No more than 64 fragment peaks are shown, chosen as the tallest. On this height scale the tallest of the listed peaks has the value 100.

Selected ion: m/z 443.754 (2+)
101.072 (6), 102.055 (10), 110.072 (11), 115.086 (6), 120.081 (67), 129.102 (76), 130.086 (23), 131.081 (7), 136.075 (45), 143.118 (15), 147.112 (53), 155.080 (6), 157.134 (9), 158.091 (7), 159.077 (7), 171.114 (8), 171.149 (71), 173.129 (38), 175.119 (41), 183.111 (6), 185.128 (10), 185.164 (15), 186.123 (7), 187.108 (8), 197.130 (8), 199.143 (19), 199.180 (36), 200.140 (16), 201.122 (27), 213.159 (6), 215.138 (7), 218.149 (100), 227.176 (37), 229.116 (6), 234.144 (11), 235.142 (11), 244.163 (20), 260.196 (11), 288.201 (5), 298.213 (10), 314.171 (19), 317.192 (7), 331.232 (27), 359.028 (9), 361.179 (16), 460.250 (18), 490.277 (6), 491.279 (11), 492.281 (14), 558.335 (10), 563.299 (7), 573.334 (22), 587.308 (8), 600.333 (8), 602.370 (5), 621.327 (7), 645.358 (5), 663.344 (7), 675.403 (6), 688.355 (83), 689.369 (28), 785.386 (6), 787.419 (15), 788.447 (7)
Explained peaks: 175.119 is y1 +R, 361.179 is y3 +GE, 460.250 is y4 +V, 573.334 is y5 +L, 688.355 is y6 +D, 787.419 is y7 +V, 199.143 is b2 +VV, 314.171 is b3 +D, 158.091 is y1-NH3, 171.149 is a2, 102.055 is immonium E
Best hit: VVDLVGER
ID confidence: 0.99
Alternative assignments: nothing close
Modifications: none; Theoretical neutral mass: 885.4920 Da; Share of listed intensity explained: 26%; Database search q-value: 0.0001; Stretches of unproven order: G6-E7

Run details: The origin of the sample is Arabidopsis thaliana. The sample: strain: Col-0; material: seedling nuclei; time: 15-day-old seedlings; medium: MS medium with 1% sucrose; extract: nuclear protein extract. The digesting enzyme was trypsin. Spectra were acquired on Q Exactive Plus.